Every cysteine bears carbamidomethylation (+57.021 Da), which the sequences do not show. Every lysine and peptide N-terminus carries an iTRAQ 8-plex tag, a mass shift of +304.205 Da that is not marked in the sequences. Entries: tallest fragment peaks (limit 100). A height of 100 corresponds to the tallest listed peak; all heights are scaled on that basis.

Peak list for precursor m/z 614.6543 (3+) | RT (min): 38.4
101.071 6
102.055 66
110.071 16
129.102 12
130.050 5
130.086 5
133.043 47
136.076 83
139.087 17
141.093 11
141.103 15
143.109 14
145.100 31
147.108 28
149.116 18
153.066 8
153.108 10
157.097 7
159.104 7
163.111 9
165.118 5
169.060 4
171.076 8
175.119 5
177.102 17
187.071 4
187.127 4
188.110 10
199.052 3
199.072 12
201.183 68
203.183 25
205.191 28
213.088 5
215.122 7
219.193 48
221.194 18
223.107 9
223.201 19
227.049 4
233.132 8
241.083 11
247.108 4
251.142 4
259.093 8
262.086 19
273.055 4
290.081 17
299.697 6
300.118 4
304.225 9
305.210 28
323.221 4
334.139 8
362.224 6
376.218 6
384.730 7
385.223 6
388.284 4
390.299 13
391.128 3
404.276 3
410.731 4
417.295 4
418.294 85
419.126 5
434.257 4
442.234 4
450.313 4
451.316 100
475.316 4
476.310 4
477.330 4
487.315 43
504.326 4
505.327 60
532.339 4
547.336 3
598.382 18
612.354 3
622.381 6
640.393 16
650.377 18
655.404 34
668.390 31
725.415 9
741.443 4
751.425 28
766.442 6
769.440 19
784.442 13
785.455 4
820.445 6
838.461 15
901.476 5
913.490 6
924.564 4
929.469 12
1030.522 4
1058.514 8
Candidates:
* LSYTCEEGFK (confidence 99%)
Modifications: only the fixed ones
Chemical formula: C68[13C]14H128N18[15N]2O25S
Calculated mass: 1840.9491 Da
Precursor mass error: -4.3 ppm
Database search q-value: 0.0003
Protein: Sushi domain-containing protein (A0A452DLP5)
Species: Capra hircus
Assignments:
451.316	y1
598.382	y2
299.697	y2^2
655.404	y3
784.442	y4
913.490	y5
418.294	b1
505.327	b2
668.390	b3
769.440	b4
929.469	b5
1058.514	b6
766.442	y4-H2O
487.315	b2-H2O
650.377	b3-H2O
751.425	b4-H2O
390.299	a1
477.330	a2
640.393	a3
741.443	a4
901.476	a5
334.139	int(EGF)
391.128	int(TCE)
102.055	imm E
133.043	imm C(cam)
136.076	imm Y
305.210	cleaved tag

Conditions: Biological source: Capra hircus. The protease used was trypsin. Recorded on Q Exactive HF.